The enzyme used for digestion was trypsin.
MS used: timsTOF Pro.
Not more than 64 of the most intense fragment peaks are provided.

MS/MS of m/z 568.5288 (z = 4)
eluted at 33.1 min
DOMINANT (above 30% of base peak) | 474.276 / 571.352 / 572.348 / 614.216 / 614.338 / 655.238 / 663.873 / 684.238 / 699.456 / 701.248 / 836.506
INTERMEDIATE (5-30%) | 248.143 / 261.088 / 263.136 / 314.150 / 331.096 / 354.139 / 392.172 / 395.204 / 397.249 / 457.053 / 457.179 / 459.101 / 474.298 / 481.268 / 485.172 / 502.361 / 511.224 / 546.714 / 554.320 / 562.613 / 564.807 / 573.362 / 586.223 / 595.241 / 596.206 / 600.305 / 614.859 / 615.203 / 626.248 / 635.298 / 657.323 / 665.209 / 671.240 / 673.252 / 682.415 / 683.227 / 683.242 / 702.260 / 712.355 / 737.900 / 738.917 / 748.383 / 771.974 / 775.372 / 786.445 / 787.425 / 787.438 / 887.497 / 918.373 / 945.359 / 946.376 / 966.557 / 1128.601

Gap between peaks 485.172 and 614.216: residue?
The gap is 129.044, which matches glutamate (E), residue mass 129.043.

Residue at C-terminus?
R, arginine.

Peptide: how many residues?
It has 19 residues.

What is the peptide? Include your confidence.
* HTDMESPFVVYEHKPVSLR (prob. 0.99)

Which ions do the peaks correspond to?
y4+ = 474.298, y5+ = 571.352, y7+ = 836.506, y9+ = 1128.601, y9++ = 564.807, y10++ = 614.338, y11++ = 663.873, b3+ = 354.139, b4+ = 485.172, b5+ = 614.216, b6+ = 701.248, b8+ = 945.359, y5-NH3+ = 554.320, y6-NH3+ = 682.415, y8-H2O++ = 474.276, b5-H2O+ = 596.206, b6-H2O+ = 683.242, a4+ = 457.179, a5+ = 586.223, a6+ = 673.252, int. ME = 261.088, int. VY = 263.136

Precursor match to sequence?
Referenced to the computed m/z of 568.5361, the error is -12.9 ppm.

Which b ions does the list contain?
b3, b4, b5, b6 and b8.

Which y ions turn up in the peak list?
y4, y5, y7, y9, y10 and y11.